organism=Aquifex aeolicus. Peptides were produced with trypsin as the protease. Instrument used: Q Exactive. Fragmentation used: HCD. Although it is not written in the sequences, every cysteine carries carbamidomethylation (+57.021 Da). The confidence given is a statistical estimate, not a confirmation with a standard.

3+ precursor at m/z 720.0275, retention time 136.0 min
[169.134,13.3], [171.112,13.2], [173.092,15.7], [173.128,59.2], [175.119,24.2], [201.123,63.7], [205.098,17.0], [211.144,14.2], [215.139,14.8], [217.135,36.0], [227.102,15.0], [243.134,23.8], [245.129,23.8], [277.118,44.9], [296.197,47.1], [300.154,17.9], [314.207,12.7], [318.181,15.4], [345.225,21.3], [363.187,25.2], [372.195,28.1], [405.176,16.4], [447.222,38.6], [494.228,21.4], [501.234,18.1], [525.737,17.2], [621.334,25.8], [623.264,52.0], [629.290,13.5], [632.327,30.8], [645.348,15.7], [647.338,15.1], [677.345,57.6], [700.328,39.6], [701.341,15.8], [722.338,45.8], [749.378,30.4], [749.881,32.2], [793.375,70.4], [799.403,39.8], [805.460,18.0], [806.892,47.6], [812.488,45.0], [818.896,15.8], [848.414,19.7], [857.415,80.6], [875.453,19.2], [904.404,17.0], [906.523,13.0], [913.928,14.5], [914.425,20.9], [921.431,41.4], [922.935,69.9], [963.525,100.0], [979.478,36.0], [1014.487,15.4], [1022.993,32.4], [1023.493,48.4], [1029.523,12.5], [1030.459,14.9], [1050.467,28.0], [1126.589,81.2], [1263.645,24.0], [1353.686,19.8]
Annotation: {"175.119": "y1", "345.225": "y3", "621.334": "y5", "805.460": "y7", "963.525": "y9", "1126.589": "y10", "1263.645": "y11", "632.327": "y11^2", "749.378": "y13^2", "806.892": "y14^2", "857.415": "y15^2", "922.935": "y16^2", "979.478": "y17^2", "1022.993": "y18^2", "201.123": "b2", "314.207": "b3", "848.414": "y15-H2O^2", "913.928": "y16-H2O^2", "914.425": "y16-NH3^2", "296.197": "b3-H2O", "173.128": "a2", "171.112": "internal GI", "173.092": "internal TA", "217.135": "internal IM-CO", "245.129": "internal IM", "277.118": "internal FE", "300.154": "internal EGI", "447.222": "internal IFEG", "749.881": "y13^2 M+1", "1023.493": "y18^2 M+1"}
Assignment: ISIMTN(+0.98)SFHYGTAIFEGIR (prob. 98%)
Mods: deamidation on N6 | Calculated monoisotopic mass: 2157.0565 Da | Mass error: +1.9 ppm | Intensity explained: 57% | Cleavages seen: 13 of 18 | Organism: Aquifex aeolicus | Measured neutral mass: 2157.061 Da